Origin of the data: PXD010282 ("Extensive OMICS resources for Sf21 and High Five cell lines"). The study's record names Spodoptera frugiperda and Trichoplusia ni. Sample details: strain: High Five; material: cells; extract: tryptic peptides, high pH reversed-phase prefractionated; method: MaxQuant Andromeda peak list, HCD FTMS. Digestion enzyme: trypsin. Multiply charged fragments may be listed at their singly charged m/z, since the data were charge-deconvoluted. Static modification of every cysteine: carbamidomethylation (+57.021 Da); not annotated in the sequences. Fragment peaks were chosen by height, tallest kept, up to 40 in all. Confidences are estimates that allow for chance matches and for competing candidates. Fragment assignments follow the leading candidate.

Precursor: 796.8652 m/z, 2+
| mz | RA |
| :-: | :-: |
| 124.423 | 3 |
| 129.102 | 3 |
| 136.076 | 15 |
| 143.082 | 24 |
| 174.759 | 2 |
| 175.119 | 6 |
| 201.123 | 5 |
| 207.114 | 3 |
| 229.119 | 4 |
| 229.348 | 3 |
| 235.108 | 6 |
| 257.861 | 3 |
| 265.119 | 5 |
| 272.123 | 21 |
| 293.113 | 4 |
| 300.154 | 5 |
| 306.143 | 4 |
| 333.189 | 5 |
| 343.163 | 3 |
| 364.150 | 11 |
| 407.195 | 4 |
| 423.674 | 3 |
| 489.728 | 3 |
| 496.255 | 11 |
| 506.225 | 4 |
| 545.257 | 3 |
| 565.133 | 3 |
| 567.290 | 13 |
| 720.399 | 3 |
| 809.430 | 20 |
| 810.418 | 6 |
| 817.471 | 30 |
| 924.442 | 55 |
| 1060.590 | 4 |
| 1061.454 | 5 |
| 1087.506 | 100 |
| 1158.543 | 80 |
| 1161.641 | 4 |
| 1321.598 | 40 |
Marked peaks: 136.076 is Imm-Y; 143.082 is b2+; 175.119 is y1+; 207.114 is int. YA-CO; 235.108 is int. YA; 265.119 is int. EY-CO; 272.123 is b3+; 293.113 is int. EY; 333.189 is y3+; 364.150 is int. AEY; 496.255 is y4+; 506.225 is b5+; 567.290 is y5+; 924.442 is y8+; 1087.506 is y9+; 1158.543 is y10+; 1321.598 is y11+
Candidates, best first:
1. AAEYAYDELAYSAR, 99%
Molecular formula: C71H101N17O25 | Precursor error: +0.2 ppm | Share of listed intensity explained: 77% | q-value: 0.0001 | Protein: Caskin-2 isoform X1 (LOC113494690, A0A7E5VL43) | Position in protein: 653-666 | Measured neutral mass: 1591.716 Da